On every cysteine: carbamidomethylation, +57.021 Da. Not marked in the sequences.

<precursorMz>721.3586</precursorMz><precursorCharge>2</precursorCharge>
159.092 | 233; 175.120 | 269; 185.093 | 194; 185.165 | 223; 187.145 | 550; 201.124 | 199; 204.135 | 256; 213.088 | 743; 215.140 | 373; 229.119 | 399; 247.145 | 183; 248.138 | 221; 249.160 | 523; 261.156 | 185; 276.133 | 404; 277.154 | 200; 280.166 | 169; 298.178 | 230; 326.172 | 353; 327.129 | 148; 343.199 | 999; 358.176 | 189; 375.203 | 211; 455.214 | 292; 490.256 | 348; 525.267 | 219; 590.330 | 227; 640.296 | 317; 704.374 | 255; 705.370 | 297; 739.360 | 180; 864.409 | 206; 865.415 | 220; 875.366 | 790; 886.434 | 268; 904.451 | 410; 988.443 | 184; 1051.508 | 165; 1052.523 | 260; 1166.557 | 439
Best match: YLNFGQEGSTLGR
Match confidence: 90%
PTMs: none
Calculated monoisotopic mass: 1440.6997 Da
Share of listed intensity explained: 16%
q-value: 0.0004
Observed mass: 1440.703 Da
Residues whose order the peaks leave open: Y1-L2, G5-E7, G8-G12
Peak identities:
- 175.120: y1 +R
- 590.330: y6
- 904.451: y9 +GQE
- 1051.508: y10 +F
- 277.154: b2 +YL
- 886.434: y9-H2O
- 249.160: a2

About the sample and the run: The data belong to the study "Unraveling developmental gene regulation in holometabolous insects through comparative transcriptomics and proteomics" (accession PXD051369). organism=Bombyx mori. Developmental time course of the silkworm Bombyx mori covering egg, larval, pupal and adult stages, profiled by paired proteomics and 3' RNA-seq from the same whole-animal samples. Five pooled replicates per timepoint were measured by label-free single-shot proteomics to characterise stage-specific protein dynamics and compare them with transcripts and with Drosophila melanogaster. Conditions of this sample: material: whole animal; time: pupa, day 3 post-pupation; stage: pupa. The proteins were cleaved with trypsin. The spectra come from Orbitrap Exploris 480, and fragmentation was by HCD.